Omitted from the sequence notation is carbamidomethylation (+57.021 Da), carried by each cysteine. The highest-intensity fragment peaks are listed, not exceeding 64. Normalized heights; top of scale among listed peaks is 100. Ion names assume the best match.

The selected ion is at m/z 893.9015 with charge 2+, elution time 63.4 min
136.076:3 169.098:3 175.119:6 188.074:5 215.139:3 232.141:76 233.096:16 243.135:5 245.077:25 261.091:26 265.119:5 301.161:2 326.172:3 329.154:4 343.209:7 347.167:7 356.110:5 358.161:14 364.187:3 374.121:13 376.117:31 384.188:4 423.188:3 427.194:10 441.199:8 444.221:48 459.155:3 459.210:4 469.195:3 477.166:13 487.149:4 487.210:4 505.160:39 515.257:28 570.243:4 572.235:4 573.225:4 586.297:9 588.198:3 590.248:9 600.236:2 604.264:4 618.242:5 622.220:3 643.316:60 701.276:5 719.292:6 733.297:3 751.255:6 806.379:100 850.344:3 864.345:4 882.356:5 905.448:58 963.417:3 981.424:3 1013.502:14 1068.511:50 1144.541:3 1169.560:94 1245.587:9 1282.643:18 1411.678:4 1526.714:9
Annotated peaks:
- y1 +R, 175.119
- y2 +G, 232.141
- y3 +D, 347.167
- y4 +P, 444.221
- y5 +A, 515.257
- y6 +A, 586.297
- y7 +G, 643.316
- y8 +Y, 806.379
- y9 +V, 905.448
- y10 +Y, 1068.511
- y11 +T, 1169.560
- y12 +I, 1282.643
- y13 +E, 1411.678
- y14 +D, 1526.714
- b2 +ME, 261.091
- b3 +D, 376.117
- b4 +E, 505.160
- b5 +I, 618.242
- b6 +T, 719.292
- b7 +Y, 882.356
- b8 +V, 981.424
- y3-18, 329.154
- y4-17, 427.194
- b4-18, 487.149
- b5-18, 600.236
- b6-18, 701.276
- b7-18, 864.345
- b8-18, 963.417
- a2, 233.096
- a4, 477.166
- a5, 590.248
- int(AP), 169.098
- int(IT), 215.139
- int(EI), 243.135
- int(ED), 245.077
- int(TY), 265.119
- int(EDE-18), 356.110
- int(DEI), 358.161
- int(TYV), 364.187
- int(EDE), 374.121
- int(DEIT), 459.210
- Y immonium, 136.076
First choice: MEDEITYVYGAAPDGR, probability 99%
PTMs: none; Formula: C77H115N19O28S; Theoretical neutral mass: 1785.7880 Da; Matched intensity: 89%; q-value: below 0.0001; Protein: TonB-dependent receptor (Pden_1368, A1B1S5); Position in protein: 466-481; Order not shown by the fragments: M1-E2

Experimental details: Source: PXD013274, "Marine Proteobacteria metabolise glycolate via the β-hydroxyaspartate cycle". The sample analysed here came from Paracoccus denitrificans PD1222. Protease for the digest: trypsin. The peptides were measured on Q Exactive.